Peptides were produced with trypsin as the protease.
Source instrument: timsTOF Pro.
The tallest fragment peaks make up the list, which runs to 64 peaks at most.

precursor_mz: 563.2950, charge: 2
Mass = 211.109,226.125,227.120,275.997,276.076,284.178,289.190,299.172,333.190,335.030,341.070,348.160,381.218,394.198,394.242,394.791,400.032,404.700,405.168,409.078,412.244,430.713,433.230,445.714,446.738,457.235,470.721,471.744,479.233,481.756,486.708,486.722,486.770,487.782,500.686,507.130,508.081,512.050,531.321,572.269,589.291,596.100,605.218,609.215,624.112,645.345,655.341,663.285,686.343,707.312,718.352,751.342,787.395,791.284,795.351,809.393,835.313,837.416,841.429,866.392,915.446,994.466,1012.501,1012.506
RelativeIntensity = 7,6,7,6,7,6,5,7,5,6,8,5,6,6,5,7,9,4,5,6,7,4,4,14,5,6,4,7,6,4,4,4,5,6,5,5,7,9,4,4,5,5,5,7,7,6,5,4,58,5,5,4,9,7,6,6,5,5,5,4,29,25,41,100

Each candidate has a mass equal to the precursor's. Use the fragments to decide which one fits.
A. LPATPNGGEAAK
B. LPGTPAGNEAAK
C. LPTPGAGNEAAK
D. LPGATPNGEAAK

Choose D, LPGATPNGEAAK. Number of matched b and y ions: 4 for A, 5 for B, 5 for C and 8 for D.

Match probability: 0.99
Annotated peaks:
1012.506	y11
686.343	y7
915.446	y10
787.395	y8
394.198	y8++
457.235	y5-H2O
589.291	y6
837.416	b9
289.190	y3
572.269	y6-NH3